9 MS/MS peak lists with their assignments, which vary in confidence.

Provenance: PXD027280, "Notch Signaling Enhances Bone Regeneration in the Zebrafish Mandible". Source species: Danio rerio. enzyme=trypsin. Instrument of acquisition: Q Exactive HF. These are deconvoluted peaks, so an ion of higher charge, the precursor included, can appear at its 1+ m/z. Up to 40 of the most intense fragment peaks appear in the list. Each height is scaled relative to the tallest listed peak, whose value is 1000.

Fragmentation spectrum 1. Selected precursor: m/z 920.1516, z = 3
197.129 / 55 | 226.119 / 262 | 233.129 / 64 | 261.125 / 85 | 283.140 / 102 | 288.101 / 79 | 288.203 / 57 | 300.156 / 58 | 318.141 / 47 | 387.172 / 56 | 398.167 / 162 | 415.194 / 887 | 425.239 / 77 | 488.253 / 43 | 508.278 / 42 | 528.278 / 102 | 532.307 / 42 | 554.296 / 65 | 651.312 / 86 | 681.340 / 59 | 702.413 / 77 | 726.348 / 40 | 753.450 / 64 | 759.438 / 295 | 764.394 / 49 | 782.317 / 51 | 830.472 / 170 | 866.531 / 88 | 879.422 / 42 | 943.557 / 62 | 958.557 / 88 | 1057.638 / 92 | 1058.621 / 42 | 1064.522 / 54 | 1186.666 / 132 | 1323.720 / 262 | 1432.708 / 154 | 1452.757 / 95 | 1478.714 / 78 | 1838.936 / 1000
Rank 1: ITSSTYNANIVNTAFFALAGGISANIK
Estimated probability: 0.60
Observed mass: 2757.433 Da
Interpreted peaks: 759.438 (y8), 830.472 (y9), 1432.708 (b14-H2O), 702.413 (y7), 943.557 (y10), 197.129 (b2-H2O), 532.307 (y5)

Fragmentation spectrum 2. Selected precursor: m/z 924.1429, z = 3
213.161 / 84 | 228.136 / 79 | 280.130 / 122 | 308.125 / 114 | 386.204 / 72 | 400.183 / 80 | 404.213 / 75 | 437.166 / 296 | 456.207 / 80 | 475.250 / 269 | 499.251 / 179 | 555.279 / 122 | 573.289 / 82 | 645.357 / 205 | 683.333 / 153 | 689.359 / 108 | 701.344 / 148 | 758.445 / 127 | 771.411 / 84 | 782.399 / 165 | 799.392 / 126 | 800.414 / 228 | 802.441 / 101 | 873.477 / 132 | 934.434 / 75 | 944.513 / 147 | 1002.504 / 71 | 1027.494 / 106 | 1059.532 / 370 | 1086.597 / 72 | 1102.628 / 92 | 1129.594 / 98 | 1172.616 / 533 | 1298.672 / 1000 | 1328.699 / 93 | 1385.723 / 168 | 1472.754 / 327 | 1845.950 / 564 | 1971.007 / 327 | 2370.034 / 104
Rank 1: VQSVESAVPSTNVSGGVIDADLGIAEQK
Estimated probability: 0.99
Mods: none
Bonds covered: 14 of 27
Observed mass: 2769.407 Da
Interpreted peaks: 1298.672 (b13), 1172.616 (y11), 1059.532 (y10), 1472.754 (y15), 1971.007 (y20), 475.250 (y4), 800.414 (b8), 645.357 (y6), 499.251 (internal PSTNV), 1385.723 (y14), 782.399 (b8-H2O), 683.333 (b7-H2O), 701.344 (b7), 944.513 (y9), 873.477 (y8), 758.445 (y7), 1328.699 (y13), 213.161 (internal VI), 400.183 (internal PSTN), 228.136 (b2), 404.213 (y3), 386.204 (y3-H2O)

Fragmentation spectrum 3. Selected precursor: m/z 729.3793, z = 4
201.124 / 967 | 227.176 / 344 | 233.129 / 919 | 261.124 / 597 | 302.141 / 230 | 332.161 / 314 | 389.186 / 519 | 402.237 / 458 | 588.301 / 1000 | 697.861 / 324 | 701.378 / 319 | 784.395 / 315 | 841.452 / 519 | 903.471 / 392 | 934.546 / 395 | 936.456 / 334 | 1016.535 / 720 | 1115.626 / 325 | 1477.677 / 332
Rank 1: SLPYPDLETFAIDLSHVLAMIADGPTK
Estimated probability: 0.90
Mods: none
Bonds covered: 7 of 26
Observed mass: 2913.488 Da
Interpreted peaks: 588.301 (y6), 201.124 (b2), 233.129 (internal PY-CO), 1016.535 (y10), 261.124 (internal PY), 402.237 (y4), 903.471 (y9), 1115.626 (y11), 701.378 (y7)

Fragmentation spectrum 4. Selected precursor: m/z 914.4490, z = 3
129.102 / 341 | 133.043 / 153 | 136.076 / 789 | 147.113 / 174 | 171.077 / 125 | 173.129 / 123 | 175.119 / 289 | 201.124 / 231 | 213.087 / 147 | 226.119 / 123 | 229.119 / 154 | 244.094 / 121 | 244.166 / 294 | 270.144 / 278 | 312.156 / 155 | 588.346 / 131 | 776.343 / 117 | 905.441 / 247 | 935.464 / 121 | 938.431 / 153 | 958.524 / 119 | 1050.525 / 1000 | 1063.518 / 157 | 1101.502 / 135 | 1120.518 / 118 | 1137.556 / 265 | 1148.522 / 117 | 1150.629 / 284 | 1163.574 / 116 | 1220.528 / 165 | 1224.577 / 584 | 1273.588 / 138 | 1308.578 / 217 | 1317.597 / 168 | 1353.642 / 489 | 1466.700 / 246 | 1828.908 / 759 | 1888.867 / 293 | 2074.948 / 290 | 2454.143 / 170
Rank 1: STVETVNSAGSELLESSPGDEINHLR
Estimated probability: 0.90
Mods: none
Bonds covered: 7 of 25
Observed mass: 2740.325 Da
Interpreted peaks: 1050.525 (y9), 1224.577 (y11), 1353.642 (y12), 175.119 (y1), 270.144 (b3-H2O), 1137.556 (y10), 1466.700 (y13), 2454.143 (b24), 171.077 (b2-H2O), 935.464 (y8-H2O), 1120.518 (y10-NH3)

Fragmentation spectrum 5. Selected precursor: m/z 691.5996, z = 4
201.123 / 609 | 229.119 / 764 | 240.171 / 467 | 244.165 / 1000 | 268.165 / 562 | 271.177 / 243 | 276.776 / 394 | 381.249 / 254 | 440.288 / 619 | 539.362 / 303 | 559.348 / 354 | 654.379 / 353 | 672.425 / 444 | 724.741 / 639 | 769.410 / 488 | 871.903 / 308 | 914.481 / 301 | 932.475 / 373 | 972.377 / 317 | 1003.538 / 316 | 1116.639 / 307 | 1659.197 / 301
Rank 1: VEYTAYEDGVHLIEVLYDDVPVPK
Estimated probability: 0.90
Mods: none
Bonds covered: 7 of 23
Observed mass: 2762.369 Da
Interpreted peaks: 244.165 (y2), 229.119 (b2), 440.288 (y4), 201.123 (a2), 769.410 (y7), 932.475 (y8), 654.379 (y6), 539.362 (y5)

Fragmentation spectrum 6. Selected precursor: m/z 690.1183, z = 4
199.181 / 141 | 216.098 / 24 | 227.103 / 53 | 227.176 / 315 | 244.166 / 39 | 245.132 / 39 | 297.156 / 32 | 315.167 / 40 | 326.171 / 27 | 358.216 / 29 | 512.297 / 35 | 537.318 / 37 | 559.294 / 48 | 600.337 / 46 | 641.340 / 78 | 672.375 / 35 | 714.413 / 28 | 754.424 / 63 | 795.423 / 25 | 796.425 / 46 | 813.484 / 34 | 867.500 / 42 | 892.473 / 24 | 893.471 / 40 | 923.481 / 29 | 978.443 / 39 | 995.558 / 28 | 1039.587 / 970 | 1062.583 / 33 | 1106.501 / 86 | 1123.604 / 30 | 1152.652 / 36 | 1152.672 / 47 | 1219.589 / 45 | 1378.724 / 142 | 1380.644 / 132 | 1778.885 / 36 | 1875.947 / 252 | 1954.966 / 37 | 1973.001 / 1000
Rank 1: VSQMLILPPFQGEGHGAQLLETVHR
Estimated probability: 0.99
Mods: none
Bonds covered: 12 of 24
Observed mass: 2756.444 Da
Interpreted peaks: 1973.001 (y18), 227.176 (internal LI), 1875.947 (y17), 199.181 (internal LI-CO), 641.340 (y5), 754.424 (y6), 559.294 (b5), 867.500 (y7), 315.167 (b3), 245.132 (internal ML), 1954.966 (y18-H2O), 1778.885 (y16), 672.375 (b6), 512.297 (y4), 297.156 (b3-H2O), 1123.604 (y10), 358.216 (internal MLI), 995.558 (y8), 216.098 (internal SQ)

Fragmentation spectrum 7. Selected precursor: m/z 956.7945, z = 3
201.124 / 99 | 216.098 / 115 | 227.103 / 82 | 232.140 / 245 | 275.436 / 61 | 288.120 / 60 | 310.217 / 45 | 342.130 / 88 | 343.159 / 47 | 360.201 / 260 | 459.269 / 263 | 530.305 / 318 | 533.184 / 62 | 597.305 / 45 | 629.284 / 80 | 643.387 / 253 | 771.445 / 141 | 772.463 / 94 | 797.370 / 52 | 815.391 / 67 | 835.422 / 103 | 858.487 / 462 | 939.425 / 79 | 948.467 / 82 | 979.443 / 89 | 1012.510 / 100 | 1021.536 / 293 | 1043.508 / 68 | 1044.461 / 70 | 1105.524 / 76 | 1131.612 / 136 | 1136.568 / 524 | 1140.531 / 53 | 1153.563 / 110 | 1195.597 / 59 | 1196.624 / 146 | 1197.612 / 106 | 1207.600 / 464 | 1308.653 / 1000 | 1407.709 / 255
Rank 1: SVSSPEDLC(cam)SLASQVTADYSQLAVQGR
Estimated probability: 0.99
Mods: carbamidomethylation on C9
Bonds covered: 13 of 26
Observed mass: 2867.362 Da
Interpreted peaks: 1308.653 (y12), 1136.568 (y10), 1207.600 (y11), 858.487 (y8), 530.305 (y5), 1021.536 (y9), 459.269 (y4), 360.201 (y3), 1407.709 (y13), 643.387 (y6), 232.140 (y2), 771.445 (y7), 216.098 (internal SQ), 201.124 (internal SL), 342.130 (internal PED), 227.103 (internal PE), 815.391 (b8), 288.120 (internal TAD), 797.370 (b8-H2O), 343.159 (b4-H2O)

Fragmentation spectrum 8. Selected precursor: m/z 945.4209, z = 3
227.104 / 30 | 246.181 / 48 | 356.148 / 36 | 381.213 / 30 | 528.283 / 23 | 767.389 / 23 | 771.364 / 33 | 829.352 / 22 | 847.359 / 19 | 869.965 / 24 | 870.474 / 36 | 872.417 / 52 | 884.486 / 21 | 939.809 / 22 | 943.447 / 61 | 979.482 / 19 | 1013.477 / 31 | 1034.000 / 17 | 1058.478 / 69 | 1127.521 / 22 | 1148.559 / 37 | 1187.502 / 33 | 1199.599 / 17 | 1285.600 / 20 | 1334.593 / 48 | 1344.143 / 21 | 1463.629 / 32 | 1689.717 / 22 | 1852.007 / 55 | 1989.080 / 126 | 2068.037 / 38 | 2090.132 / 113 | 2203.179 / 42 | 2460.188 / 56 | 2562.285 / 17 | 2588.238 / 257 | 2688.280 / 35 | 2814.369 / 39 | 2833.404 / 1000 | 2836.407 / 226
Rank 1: QATYGYYLANPEEFEDATDQFSFK
Estimated probability: 0.90
Mods: none
Bonds covered: 11 of 23
Observed mass: 2833.241 Da
Interpreted peaks: 1058.478 (y9), 943.447 (y8), 872.417 (y7), 1334.593 (y11), 1187.502 (y10), 771.364 (y6), 1463.629 (y12), 1013.477 (b9-H2O), 381.213 (y3), 528.283 (y4), 1689.717 (y14), 829.352 (b7-H2O), 1127.521 (b10-H2O), 847.359 (b7)

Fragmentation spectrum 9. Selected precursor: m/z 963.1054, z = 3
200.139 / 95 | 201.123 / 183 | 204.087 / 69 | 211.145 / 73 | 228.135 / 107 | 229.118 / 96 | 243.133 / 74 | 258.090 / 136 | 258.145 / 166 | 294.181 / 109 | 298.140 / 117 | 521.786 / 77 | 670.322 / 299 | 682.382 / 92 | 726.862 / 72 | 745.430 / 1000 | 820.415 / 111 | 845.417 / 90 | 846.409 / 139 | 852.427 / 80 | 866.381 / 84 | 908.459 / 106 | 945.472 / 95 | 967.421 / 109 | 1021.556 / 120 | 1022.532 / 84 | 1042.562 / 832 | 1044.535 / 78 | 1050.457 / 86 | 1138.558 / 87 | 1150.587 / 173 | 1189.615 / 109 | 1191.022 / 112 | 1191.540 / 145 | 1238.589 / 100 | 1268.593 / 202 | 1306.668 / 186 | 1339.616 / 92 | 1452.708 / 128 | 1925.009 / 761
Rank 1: QEC(cam)LEGGYLFEDPC(cam)FPAEPPSLGFK
Estimated probability: 0.60
Observed mass: 2886.294 Da
Interpreted peaks: 745.430 (y7), 1042.562 (y10), 258.145 (internal SLG), 298.140 (internal PAE), 294.181 (y2), 1189.615 (y11), 1050.457 (b9), 521.786 (y10^2)